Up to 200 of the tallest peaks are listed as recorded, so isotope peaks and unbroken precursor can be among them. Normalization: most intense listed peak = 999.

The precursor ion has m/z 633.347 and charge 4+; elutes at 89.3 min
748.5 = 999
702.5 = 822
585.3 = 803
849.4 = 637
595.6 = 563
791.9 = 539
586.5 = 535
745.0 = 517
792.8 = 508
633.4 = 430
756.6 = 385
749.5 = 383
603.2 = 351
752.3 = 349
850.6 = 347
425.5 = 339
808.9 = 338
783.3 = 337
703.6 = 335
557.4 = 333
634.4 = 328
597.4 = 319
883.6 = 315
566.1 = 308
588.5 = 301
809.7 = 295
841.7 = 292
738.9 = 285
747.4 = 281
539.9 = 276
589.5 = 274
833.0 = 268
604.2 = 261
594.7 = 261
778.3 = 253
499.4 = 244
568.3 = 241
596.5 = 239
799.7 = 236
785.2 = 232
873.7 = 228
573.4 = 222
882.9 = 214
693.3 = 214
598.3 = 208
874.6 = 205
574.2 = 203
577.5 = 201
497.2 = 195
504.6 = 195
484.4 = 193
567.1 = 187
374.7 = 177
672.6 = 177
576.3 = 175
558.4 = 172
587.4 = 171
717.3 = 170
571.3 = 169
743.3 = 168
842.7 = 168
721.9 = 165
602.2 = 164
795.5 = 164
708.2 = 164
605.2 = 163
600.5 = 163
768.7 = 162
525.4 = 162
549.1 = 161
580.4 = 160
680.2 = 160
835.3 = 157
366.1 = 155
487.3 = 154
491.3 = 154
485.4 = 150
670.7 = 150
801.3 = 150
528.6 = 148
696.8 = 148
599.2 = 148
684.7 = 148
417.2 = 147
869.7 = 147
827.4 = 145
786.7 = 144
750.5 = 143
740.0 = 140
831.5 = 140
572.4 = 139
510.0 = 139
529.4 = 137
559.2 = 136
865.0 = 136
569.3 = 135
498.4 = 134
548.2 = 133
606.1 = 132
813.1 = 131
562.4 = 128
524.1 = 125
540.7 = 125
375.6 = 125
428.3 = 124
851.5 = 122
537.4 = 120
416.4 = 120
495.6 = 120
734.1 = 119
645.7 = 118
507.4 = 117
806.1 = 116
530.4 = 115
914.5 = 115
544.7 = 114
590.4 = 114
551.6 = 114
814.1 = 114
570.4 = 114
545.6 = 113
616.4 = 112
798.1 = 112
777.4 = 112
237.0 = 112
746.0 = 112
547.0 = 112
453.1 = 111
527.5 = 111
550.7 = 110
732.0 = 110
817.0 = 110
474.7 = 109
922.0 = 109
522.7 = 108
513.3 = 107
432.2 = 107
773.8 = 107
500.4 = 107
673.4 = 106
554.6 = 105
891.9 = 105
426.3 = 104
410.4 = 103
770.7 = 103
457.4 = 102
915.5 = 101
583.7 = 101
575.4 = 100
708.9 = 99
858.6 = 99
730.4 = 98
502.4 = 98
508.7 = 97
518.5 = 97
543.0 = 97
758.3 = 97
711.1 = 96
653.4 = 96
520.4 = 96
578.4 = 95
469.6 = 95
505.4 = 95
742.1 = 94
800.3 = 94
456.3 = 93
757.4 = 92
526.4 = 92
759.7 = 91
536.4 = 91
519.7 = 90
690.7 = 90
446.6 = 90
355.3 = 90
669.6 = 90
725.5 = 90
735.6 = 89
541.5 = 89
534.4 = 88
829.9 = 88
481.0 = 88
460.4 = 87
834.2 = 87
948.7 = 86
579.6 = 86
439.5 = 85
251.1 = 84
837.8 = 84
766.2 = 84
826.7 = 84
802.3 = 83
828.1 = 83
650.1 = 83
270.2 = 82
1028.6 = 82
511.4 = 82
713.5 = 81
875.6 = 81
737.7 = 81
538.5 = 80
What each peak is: [(355.3, "y(3)"), (484.4, "y(4)"), (525.4, "b(5)"), (585.3, "y(5)"), (702.5, "y(12) 2+ or y(18) 3+"), (748.5, "y(6)"), (749.5, "y(6) isotope"), (752.3, "y(13) 2+"), (756.6, "b(13) 2+"), (791.9, "b(14) 2+"), (808.9, "y(14) 2+"), (849.4, "y(7)"), (914.5, "b(8)"), (1028.6, "b(9)")]
Putative peptide: [Formyl]-GVLKVFLENVIRDAVTYTEHAK, probability 0.80

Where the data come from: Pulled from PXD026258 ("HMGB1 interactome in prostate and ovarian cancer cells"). The sample was obtained from Homo sapiens. Conditions of this sample: material: cancer cells. The sample was digested using trypsin. Acquired on LTQ Orbitrap Velos with CID. Expect fragment mass errors of up to 0.5 m/z.